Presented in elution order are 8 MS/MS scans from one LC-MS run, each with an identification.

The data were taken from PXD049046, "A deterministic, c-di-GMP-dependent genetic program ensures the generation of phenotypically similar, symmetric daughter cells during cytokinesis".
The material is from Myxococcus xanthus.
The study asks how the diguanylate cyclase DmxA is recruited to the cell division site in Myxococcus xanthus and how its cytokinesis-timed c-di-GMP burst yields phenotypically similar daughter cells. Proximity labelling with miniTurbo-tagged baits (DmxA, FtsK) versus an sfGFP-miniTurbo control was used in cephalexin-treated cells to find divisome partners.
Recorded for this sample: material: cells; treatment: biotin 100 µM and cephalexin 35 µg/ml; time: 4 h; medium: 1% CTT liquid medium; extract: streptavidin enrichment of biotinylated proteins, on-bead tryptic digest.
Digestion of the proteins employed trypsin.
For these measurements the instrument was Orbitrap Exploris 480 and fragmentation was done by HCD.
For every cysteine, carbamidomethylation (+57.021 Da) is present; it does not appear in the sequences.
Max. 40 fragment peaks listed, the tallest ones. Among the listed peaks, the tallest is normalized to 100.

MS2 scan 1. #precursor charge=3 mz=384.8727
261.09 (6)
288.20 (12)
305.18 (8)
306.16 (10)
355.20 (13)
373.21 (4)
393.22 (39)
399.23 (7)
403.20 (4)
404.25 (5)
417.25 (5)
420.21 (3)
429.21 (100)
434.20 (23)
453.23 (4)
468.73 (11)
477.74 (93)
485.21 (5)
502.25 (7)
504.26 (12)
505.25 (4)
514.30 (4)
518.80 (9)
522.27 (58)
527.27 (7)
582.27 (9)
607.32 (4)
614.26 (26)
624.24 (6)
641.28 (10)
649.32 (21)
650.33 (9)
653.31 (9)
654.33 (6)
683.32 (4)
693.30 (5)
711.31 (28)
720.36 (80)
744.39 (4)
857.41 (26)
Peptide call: VVPHAFEEPK (0.99)
Error: -1.1 ppm
Share of listed intensity explained: 60%
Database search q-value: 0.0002
From protein: Methylenetetrahydrofolate--tRNA-(uracil-5-)-methyltransferase TrmFO (trmFO, Q9S449)
Organism: Myxococcus xanthus
Explained peaks:
* 373.21 = y3
* 502.25 = y4
* 649.32 = y5
* 720.36 = y6
* 857.41 = y7
* 429.21 = y7(2+)
* 477.74 = y8(2+)
* 527.27 = y9(2+)
* 355.20 = y3-H2O
* 420.21 = y7-H2O(2+)
* 468.73 = y8-H2O(2+)
* 306.16 = int(PHA)
* 453.23 = int(PHAF)
* 485.21 = int(HAFE)
* 582.27 = int(PHAFE)
* 711.31 = int(PHAFEE)

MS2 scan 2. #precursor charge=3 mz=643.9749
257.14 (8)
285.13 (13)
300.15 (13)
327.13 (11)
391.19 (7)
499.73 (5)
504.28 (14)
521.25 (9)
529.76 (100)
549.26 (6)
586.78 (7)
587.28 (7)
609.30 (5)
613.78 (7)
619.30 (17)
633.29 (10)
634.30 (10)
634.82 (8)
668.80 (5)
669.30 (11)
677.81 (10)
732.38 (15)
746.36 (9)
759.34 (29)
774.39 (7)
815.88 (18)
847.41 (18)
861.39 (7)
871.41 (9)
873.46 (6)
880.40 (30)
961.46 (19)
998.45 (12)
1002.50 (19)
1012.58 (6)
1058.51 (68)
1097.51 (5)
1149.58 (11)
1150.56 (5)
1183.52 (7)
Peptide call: AVELYQEVHDHAYEAR (0.99)
Error: +0.6 ppm
Share of listed intensity explained: 31%
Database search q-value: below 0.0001
From protein: Tetratricopeptide repeat protein (HNV28_14505, A0A7Y4II10)
Organism: Myxococcus xanthus
Explained peaks:
* 609.30 = y5
* 746.36 = y6
* 861.39 = y7
* 998.45 = y8
* 499.73 = y8(2+)
* 1097.51 = y9
* 549.26 = y9(2+)
* 613.78 = y10(2+)
* 677.81 = y11(2+)
* 759.34 = y12(2+)
* 815.88 = y13(2+)
* 880.40 = y14(2+)
* 300.15 = b3
* 668.80 = y11-H2O(2+)
* 669.30 = y11-NH3(2+)
* 871.41 = y14-H2O(2+)

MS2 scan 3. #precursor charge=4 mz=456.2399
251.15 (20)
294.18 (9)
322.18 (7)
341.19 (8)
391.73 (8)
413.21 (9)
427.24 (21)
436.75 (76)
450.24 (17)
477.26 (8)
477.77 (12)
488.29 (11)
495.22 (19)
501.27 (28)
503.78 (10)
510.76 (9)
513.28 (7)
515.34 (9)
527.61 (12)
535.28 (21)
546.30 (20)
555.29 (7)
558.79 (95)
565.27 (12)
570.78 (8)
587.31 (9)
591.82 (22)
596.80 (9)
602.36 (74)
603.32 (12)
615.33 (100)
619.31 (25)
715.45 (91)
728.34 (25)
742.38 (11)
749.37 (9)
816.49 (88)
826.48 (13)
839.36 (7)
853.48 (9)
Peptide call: KKEEVAPALQYDQFR (0.90)
Error: -6.4 ppm
Share of listed intensity explained: 12%
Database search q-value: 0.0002
Explained peaks:
* 322.18 = y2
* 450.24 = y3
* 565.27 = y4
* 728.34 = y5
* 391.73 = b7(2+)
* 853.48 = b8
* 427.24 = b8(2+)
* 839.36 = y6-NH3
* 742.38 = b13-NH3(2+)

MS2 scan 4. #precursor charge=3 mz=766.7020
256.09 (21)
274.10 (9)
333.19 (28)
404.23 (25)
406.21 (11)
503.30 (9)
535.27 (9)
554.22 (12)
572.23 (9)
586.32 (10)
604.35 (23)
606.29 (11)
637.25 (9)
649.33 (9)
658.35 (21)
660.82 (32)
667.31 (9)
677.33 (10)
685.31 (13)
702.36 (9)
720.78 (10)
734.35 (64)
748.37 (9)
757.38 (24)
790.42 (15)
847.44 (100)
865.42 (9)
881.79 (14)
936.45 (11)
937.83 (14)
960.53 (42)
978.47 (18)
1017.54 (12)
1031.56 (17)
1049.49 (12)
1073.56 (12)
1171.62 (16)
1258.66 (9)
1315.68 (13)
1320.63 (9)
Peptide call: LAGGFQQYAQGQAMLGAAEGMAK (0.90)
Error: -4.0 ppm
Share of listed intensity explained: 37%
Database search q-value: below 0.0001
Explained peaks:
* 406.21 = y4
* 606.29 = y6
* 677.33 = y7
* 734.35 = y8
* 847.44 = y9
* 978.47 = y10
* 1049.49 = y11
* 702.36 = b7
* 865.42 = b8
* 936.45 = b9
* 1320.63 = b13

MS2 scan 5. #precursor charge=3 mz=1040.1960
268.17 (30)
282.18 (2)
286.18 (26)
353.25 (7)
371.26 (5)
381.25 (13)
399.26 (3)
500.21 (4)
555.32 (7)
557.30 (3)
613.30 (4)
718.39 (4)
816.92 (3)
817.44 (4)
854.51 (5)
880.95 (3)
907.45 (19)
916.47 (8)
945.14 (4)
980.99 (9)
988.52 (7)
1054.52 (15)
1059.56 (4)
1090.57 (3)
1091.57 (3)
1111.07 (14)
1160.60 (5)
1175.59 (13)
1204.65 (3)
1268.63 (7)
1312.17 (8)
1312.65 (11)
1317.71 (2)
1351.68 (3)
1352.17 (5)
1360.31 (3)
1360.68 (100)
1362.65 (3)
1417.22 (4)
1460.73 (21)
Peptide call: VVSLPSWELFEAQSQEYRDSVLPPSVR (0.99)
Error: -3.5 ppm
Share of listed intensity explained: 84%
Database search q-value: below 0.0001
From protein: Transketolase (tkt, A0A7Y4IJ43)
Organism: Myxococcus xanthus
Explained peaks:
* 555.32 = y5
* 854.51 = y8
* 816.92 = y14(2+)
* 880.95 = y15(2+)
* 916.47 = y16(2+)
* 980.99 = y17(2+)
* 1054.52 = y18(2+)
* 1111.07 = y19(2+)
* 1175.59 = y20(2+)
* 1268.63 = y21(2+)
* 1312.17 = y22(2+)
* 1360.68 = y23(2+)
* 1417.22 = y24(2+)
* 945.14 = y24(3+)
* 1460.73 = y25(2+)
* 286.18 = b3
* 399.26 = b4
* 907.45 = y16-H2O(2+)
* 1351.68 = y23-H2O(2+)
* 1352.17 = y23-NH3(2+)
* 268.17 = b3-H2O
* 381.25 = b4-H2O
* 371.26 = a4
* 500.21 = int(PSWE)
* 613.30 = int(PSWEL)

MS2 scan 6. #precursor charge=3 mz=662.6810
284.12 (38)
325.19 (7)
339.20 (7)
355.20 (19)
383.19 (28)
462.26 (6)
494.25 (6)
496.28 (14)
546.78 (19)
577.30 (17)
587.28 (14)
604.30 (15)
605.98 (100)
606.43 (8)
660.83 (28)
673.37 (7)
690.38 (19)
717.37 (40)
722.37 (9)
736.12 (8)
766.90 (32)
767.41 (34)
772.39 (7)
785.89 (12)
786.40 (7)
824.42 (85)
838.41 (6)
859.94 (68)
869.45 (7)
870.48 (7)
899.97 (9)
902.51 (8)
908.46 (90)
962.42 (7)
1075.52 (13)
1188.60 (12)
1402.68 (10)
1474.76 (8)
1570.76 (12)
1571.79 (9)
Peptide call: AVPADVLIDAFRDELDAR (0.90)
Error: -0.3 ppm
Share of listed intensity explained: 66%
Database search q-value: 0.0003
Explained peaks:
* 546.78 = y9(2+)
* 660.83 = y11(2+)
* 717.37 = y12(2+)
* 766.90 = y13(2+)
* 824.42 = y14(2+)
* 859.94 = y15(2+)
* 908.46 = y16(2+)
* 605.98 = y16(3+)
* 339.20 = b4
* 1075.52 = y9-NH3
* 284.12 = int(PAD)
* 383.19 = int(VPAD)
* 496.28 = int(PADVL)

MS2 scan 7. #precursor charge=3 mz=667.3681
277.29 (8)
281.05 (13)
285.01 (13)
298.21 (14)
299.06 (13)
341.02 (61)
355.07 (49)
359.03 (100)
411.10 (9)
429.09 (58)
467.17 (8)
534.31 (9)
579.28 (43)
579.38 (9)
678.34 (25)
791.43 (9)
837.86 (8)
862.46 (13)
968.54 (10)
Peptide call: LALILEDAEVAALVTESSR (0.90)
Error: -0.6 ppm
Share of listed intensity explained: 24%
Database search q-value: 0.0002
Explained peaks:
* 579.28 = y5
* 678.34 = y6
* 791.43 = y7
* 862.46 = y8
* 298.21 = b3
* 968.54 = b9

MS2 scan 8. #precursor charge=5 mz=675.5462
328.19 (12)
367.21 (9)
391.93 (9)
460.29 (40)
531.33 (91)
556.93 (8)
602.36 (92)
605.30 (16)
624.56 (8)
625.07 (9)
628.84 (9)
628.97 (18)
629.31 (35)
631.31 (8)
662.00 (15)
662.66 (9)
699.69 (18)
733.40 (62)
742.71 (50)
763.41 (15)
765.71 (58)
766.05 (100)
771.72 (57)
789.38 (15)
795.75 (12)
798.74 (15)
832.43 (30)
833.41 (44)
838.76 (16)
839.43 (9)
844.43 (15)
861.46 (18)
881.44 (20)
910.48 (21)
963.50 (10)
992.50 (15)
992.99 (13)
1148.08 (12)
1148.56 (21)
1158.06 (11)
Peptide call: VFSRVEDGKEESVDVHAVLESVTQMAASVVR (0.90)
Error: -1.1 ppm
Share of listed intensity explained: 62%
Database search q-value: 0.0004
Explained peaks:
* 460.29 = y4
* 531.33 = y5
* 602.36 = y6
* 733.40 = y7
* 367.21 = y7(2+)
* 861.46 = y8
* 833.41 = b7
* 789.38 = b14(2+)
* 605.30 = b16(3+)
* 628.97 = b17(3+)
* 992.50 = b18(2+)
* 662.00 = b18(3+)
* 699.69 = b19(3+)
* 742.71 = b20(3+)
* 771.72 = b21(3+)
* 844.43 = y8-NH3
* 1148.08 = b21-H2O(2+)
* 1148.56 = b21-NH3(2+)
* 629.31 = b17(3+) iso1